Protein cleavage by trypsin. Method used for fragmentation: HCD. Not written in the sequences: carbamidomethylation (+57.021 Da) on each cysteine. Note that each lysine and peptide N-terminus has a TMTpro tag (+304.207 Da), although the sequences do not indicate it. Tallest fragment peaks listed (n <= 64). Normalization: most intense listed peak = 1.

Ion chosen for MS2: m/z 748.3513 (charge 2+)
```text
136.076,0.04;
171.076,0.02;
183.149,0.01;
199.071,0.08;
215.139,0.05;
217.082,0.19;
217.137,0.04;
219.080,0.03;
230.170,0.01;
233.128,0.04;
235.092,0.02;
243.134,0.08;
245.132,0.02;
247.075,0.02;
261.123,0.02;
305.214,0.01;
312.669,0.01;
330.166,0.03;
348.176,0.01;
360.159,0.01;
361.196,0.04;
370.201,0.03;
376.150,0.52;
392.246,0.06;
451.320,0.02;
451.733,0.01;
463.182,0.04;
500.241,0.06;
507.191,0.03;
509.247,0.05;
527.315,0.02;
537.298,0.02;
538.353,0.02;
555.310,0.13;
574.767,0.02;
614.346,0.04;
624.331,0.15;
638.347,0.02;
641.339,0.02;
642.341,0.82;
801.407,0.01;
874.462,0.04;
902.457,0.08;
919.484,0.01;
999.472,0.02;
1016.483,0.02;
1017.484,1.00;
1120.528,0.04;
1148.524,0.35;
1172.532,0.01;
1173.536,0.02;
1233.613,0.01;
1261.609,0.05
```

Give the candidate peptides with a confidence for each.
{"SYSPYDMLES": 0.99}

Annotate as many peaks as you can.
b6	1017.484
b3	642.341
internal-PYD	376.150
b7	1148.524
y2-H2O	217.082
b3-H2O	624.331
b2	555.310
b5	902.457
internal-LE	243.134
b1	392.246
b8	1261.609
internal-LE-CO	215.139
a3	614.346
a5	874.462
internal-SPYD	463.182
internal-ML-CO	217.137
internal-PY-CO	233.128
a7	1120.528
imm. Y	136.076
internal-PYDM	507.191
y3-H2O	330.166
internal-DM-CO	219.080
b6-H2O	999.472
internal-DM	247.075
a2	527.315
y2	235.092
b2-H2O	537.298
internal-PY	261.123
internal-ML	245.132
a8	1233.613
intact tag	305.214
y3	348.176
internal-DML	360.159

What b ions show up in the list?
b1, b2, b3, b5, b6, b7 and b8.